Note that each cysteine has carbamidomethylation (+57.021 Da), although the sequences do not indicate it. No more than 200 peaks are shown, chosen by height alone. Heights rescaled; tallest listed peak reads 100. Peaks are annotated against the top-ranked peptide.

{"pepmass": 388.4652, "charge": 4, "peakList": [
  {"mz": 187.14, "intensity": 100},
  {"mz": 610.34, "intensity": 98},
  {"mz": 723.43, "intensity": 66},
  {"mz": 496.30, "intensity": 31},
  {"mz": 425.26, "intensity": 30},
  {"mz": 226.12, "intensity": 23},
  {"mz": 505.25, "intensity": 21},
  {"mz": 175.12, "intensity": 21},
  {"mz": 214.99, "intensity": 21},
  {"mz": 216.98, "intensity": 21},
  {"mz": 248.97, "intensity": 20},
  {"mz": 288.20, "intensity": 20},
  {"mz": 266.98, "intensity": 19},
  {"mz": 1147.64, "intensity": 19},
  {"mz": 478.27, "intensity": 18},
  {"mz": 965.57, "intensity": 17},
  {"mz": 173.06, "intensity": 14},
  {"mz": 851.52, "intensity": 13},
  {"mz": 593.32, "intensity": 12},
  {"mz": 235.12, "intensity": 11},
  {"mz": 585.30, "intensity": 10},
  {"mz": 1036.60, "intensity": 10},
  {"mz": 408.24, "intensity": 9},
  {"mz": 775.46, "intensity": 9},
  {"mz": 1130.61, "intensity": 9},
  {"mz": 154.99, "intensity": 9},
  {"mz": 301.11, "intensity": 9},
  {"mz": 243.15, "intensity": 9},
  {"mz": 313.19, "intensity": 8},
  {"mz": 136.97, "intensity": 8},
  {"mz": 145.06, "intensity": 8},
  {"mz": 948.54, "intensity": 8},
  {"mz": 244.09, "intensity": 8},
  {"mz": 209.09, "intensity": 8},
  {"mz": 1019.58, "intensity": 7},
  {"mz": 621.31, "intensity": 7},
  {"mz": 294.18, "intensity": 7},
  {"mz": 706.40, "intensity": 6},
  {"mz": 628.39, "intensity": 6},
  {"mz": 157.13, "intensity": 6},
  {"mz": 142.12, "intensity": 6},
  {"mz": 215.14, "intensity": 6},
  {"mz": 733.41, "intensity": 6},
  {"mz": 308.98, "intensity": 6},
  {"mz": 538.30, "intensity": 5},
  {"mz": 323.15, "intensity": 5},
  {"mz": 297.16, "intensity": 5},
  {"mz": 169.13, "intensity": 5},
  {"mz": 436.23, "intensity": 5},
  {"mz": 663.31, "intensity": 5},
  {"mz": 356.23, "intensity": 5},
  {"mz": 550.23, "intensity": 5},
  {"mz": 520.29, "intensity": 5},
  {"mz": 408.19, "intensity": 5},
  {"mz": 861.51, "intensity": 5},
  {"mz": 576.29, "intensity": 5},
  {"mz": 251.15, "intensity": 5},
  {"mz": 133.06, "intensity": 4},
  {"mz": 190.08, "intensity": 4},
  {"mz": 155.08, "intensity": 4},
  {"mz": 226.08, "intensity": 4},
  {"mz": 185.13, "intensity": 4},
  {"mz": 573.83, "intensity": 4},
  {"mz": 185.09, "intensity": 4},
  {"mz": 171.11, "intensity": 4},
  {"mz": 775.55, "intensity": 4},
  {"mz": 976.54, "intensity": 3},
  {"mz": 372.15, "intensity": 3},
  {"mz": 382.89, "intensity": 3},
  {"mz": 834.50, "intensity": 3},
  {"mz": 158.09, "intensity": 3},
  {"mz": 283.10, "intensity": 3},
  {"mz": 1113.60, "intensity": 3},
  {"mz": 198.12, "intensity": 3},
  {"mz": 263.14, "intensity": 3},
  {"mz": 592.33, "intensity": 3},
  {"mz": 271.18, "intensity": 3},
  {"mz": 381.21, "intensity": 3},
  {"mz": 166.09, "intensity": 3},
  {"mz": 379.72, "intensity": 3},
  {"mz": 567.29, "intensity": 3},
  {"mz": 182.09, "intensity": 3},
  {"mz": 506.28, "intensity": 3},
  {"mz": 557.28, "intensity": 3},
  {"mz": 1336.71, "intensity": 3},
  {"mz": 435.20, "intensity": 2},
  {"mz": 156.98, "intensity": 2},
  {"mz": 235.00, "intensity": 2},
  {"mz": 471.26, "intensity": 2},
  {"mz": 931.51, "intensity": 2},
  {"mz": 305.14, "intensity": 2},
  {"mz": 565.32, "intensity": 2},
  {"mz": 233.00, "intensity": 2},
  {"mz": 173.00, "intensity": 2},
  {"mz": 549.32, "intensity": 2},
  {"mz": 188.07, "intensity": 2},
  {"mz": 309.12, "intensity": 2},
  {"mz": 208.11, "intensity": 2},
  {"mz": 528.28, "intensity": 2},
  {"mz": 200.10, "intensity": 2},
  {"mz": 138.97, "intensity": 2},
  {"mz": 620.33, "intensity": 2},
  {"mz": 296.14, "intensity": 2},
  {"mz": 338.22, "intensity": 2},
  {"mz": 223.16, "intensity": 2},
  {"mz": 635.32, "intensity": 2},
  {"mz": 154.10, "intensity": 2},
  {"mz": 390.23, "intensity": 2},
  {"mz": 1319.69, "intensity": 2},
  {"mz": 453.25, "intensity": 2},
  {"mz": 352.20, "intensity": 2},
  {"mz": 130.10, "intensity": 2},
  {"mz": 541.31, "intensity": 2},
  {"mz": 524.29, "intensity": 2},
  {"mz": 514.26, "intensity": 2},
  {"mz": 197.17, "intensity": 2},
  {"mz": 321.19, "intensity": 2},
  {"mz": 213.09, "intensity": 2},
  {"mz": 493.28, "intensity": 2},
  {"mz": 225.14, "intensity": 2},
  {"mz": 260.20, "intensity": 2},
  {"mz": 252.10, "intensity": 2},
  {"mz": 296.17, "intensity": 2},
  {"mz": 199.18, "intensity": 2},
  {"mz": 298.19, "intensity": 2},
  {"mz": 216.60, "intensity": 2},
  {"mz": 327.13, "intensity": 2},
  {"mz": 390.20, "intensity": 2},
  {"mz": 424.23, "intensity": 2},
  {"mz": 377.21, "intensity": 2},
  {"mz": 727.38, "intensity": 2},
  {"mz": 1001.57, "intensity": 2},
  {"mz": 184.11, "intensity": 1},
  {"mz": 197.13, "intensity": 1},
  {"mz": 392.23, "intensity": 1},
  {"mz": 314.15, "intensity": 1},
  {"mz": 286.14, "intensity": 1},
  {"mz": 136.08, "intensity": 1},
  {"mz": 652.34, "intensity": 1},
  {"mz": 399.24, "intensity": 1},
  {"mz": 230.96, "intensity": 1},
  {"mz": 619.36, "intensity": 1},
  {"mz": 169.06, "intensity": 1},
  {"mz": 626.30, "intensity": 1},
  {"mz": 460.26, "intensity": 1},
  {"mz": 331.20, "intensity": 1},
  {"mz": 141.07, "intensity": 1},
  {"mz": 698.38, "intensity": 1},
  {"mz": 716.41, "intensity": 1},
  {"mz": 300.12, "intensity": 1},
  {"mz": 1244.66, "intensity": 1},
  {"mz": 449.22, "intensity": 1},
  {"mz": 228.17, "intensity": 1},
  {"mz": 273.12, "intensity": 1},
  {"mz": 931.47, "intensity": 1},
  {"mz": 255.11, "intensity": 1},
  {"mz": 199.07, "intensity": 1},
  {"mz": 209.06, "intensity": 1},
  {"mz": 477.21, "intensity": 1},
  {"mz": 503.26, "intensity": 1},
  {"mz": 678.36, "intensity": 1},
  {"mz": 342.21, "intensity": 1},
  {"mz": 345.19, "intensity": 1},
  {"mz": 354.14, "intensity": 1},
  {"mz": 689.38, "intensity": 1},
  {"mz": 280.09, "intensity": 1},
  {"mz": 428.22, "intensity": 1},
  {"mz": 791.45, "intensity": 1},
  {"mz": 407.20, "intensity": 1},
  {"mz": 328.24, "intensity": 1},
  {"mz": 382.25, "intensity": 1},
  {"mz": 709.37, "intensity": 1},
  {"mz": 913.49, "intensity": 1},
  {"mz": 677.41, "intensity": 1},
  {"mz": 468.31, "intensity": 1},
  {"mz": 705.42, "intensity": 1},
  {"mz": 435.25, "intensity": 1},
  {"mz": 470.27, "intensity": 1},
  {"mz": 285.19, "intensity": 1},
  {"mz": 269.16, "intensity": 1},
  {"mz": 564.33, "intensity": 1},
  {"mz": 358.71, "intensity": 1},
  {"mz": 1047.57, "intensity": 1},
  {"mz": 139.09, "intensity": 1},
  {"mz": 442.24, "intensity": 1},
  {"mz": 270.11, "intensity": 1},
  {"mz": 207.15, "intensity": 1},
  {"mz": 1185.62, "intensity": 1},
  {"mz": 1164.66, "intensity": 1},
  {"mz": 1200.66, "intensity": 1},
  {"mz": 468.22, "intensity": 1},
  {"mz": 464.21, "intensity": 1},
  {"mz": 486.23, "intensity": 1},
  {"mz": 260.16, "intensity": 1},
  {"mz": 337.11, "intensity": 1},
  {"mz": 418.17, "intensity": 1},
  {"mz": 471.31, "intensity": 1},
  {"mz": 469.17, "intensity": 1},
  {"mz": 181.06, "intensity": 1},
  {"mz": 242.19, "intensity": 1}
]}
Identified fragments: 145.06 internal GD-CO; 158.09 y1-NH3; 171.11 internal LG; 173.06 internal GD; 175.12 y1; 187.14 a2; 197.13 b2-H2O; 200.10 internal QA; 215.14 b2; 223.16 internal HL-CO; 242.19 internal KI; 243.15 internal NK; 244.09 internal DQ; 251.15 internal HL; 271.18 y2-NH3; 286.14 internal LGD; 288.20 y2; 301.11 internal GDQ; 314.15 internal QAN; 323.15 internal NAH; 356.23 internal NKI; 372.15 internal GDQA; 408.24 y3-NH3; 425.26 y3; 436.23 internal INAH; 442.24 internal QANK; 470.27 internal NKIN; 471.26 b9++; 496.30 y4; 528.28 b10++; 593.32 y5-NH3; 610.34 y5; 706.40 y6-NH3; 723.43 y6; 834.50 y7-NH3; 851.52 y7; 948.54 y8-NH3; 965.57 y8; 1019.58 y9-NH3; 1036.60 y9; 1147.64 y10-NH3; 1164.66 y10; 1319.69 y12-NH3; 1336.71 y12
Best match: TLGDQANKINAHLR, probability 99%
PTMs: none; Share of listed intensity explained: 52%; Bonds covered: 11 of 13; From protein: Histone H1.4 (hil-4, O17536); Peptide ends: one end was not made by the enzyme; Residues whose order the peaks leave open: T1-L2, G3-D4

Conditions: Sampled organism(s): Caenorhabditis elegans. Conditions of this sample: strain: syp-4::ha(ie29); gfp::cosa-1(meIs8); genotype: HA-tagged SYP-4, GFP-tagged COSA-1; material: meiotic nuclei from germline; time: young adult (48 hours after L1); medium: peptone-enriched nematode growth medium with E. coli OP50; treatment: bait: anti-HA antibody (SYP-4::HA); extract: anti-HA immunoprecipitation, in-gel digestion. The enzyme used for digestion was chymotrypsin.